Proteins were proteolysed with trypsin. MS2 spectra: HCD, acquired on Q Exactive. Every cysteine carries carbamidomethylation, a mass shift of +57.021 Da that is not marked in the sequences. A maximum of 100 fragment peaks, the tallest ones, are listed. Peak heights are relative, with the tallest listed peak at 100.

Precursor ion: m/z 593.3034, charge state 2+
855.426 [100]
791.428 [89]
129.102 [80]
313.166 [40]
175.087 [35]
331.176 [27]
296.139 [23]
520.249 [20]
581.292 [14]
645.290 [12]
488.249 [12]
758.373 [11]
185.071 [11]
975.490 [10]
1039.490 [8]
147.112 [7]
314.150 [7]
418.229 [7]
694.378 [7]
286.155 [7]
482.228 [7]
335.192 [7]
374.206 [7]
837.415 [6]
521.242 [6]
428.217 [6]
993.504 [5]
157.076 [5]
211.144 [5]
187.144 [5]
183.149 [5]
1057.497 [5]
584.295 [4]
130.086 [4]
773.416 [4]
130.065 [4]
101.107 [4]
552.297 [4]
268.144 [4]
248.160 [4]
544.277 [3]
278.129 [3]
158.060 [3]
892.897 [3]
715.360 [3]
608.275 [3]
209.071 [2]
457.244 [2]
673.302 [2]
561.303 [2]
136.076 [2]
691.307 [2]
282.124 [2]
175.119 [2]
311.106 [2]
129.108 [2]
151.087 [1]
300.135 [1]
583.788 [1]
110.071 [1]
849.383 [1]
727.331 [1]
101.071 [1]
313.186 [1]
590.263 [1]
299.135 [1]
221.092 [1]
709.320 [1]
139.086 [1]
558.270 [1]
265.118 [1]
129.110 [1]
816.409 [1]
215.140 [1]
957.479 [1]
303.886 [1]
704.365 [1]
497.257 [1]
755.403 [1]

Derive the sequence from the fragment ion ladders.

The precursor has m/z 593.3034 and charge 2+, which gives a neutral mass of 1184.592 Da.

The y ions, taken from the C-terminus, build up from water plus a proton (19.018):
y1 147.112: +128.094 = K
y2 248.160: +101.048 = T
y3 335.192: +87.032 = S
y4 482.228: +147.036 = M(+15.99)
y5 645.290: +163.062 = Y
y6 758.373: +113.083 = L/I
y7 855.426: +97.053 = P
y? 1057.497: +202.071 = a mass that would fit A + M, or D + S
Remainder from the last y ion to MH+: 128.10 = K

The b ions, taken from the N-terminus, build up from a proton (1.007):
b? 331.176: +330.169 = a gap (residues unknown)
b? 1039.490: +708.314 = a gap (residues unknown)
Remaining mass between the last b ion and MH+ - H2O: 128.10 = K

Putting the steps together: K{202.071}PLYM(+15.99)STK. This is not a full sequence. Each L may be isoleucine.

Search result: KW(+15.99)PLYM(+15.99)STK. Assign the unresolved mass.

202.071 Da is W(+15.99), whose residues add up to 202.074.
The peptide's calculated mass is 1184.590 Da.

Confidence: 0.90
What each peak is: a1 at 101.107, y1-H2O at 129.102, y1-NH3 at 130.086, imm(Y) at 136.076, y1 at 147.112, int PL-CO at 183.149, int PL at 211.144, y2 at 248.160, int W(+15.99)P at 300.135, int YM(+15.99) at 311.106, b2-H2O at 313.166, b2-NH3 at 314.150, b2 at 331.176, y3 at 335.192, int PLY at 374.206, y4-CH4SO at 418.229, y7++ at 428.217, y4 at 482.228, b8++ at 520.249, int PLYM(+15.99) at 521.242, precursor-CH4SO++ at 561.303, y5-CH4SO at 581.292, precursor-H2O++ at 584.295, int PLYM(+15.99)S at 608.275, y5 at 645.290, y6-CH4SO at 694.378, int PLYM(+15.99)ST at 709.320, y6 at 758.373, y7-CH4SO at 791.428, y7-H2O at 837.415, y7 at 855.426, b8-CH4SO at 975.490, y8-CH4SO at 993.504, b8 at 1039.490, y8 at 1057.497